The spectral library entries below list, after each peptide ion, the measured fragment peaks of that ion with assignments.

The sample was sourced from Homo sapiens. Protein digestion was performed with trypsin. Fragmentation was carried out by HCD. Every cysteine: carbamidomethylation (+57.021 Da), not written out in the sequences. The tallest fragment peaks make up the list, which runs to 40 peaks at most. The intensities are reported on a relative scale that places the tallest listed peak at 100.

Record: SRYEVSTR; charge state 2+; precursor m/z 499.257
110.0712 50
112.0868 16 imm. R-NH3
113.0710 13
115.0864 21
116.0704 11
129.0659 10
129.1022 30
130.0861 12
136.0757 32 imm. Y
147.1133 16
158.0926 31 y_1-NH3+
174.0872 15
175.1189 87 y_1+
185.0914 18
227.1144 63 b_2-NH3+
244.1393 14 b_2+
259.1392 18 y_2-NH3+
272.1707 13
293.1137 11 int YE
363.1986 22 y_3+
373.2078 25
447.2271 16 y_7-NH3++
462.2676 38 y_4+
477.2422 14
484.2546 16
487.2484 10
490.2523 20 precursor-H2O++
508.2505 11 a_4+
536.2467 37 b_4+
591.3097 30 y_5+
634.2859 17
635.3113 22 b_5+
704.3359 11 b_6-H2O+
722.3505 15 b_6+
753.4022 11
754.3736 100 y_6+
795.3997 25 a_7+
823.3893 13 b_7+
841.3998 15
894.3796 11
Estimated probability: 99%

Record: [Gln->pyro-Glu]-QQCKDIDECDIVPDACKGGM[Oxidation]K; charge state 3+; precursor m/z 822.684
110.0710 11
111.3365 8
117.9529 9
120.0803 14
129.1021 61 y_1-H2O+
133.0435 23 imm. C(cam)
147.1137 12 y_1+
155.0590 9
165.2871 8
165.3867 9
174.1223 9
191.4087 8
198.7786 8
201.1240 8
261.1542 12
276.0653 23 int CD
285.1582 15
356.1958 21
400.1295 10 b_3+
436.1878 11 b_7++
444.1549 10 int PDAC
458.2219 31 y_9-CH4SO++
490.2188 55 y_9++
643.2549 29 b_5+
644.8184 9
703.3522 11 y_7-CH4SO+
756.3347 49 b_6+
767.3511 16 y_7+
769.3507 9
871.3653 46 b_7+
882.3782 14 y_8+
915.4363 88 y_9-CH4SO+
961.4165 13 y_9-H2O+
979.4277 100 y_9+
1000.4044 22 b_8+
1014.4949 11
1078.5154 13 y_10+
1092.8339 10
1275.4576 82 b_10+
Estimated probability: 99%